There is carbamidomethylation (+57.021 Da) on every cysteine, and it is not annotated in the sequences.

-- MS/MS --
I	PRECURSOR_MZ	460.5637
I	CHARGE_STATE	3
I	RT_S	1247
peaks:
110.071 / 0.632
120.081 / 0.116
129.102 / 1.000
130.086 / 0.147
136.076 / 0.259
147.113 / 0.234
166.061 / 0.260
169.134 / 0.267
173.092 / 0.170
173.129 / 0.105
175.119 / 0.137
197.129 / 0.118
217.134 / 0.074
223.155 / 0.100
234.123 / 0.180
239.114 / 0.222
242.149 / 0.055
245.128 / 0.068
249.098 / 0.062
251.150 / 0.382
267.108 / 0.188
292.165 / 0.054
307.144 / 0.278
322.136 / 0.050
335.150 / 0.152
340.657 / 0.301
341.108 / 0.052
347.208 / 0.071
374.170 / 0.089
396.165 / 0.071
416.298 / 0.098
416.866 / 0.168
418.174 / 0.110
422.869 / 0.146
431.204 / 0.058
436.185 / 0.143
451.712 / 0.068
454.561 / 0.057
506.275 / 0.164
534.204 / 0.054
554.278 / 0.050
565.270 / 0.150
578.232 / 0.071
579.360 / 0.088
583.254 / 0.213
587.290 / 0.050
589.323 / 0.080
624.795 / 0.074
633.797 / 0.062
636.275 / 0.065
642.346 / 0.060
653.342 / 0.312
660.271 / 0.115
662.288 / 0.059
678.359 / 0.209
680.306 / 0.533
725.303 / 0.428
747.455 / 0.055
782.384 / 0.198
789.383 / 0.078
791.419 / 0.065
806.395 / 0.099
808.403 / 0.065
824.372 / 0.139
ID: IHTGYKPFECK
ID confidence: 0.99
Theoretical neutral mass: 1378.6704 Da | Explained intensity: 50% | Cleavages seen: 8 of 10 | Neutral mass: 1378.669 Da | Order not shown by the fragments: T3-Y5
Peak annotations:
m/z 147.11: y1+
m/z 307.14: y2+
m/z 436.19: y3+
m/z 583.25: y4+
m/z 680.31: y5+
m/z 340.66: y5++
m/z 808.40: y6+
m/z 565.27: y9++
m/z 633.80: y10++
m/z 422.87: y10+++
m/z 251.15: b2+
m/z 129.10: y1-H2O+
m/z 130.09: y1-NH3+
m/z 418.17: y3-H2O+
m/z 624.80: y10-H2O++
m/z 223.16: a2+
m/z 454.56: precursor-H2O+++
m/z 374.17: internal PFE
m/z 534.20: internal PFEC
m/z 110.07: immonium H
m/z 120.08: immonium F
m/z 136.08: immonium Y

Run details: Spectra were acquired by HCD fragmentation. Source: synthetic peptides.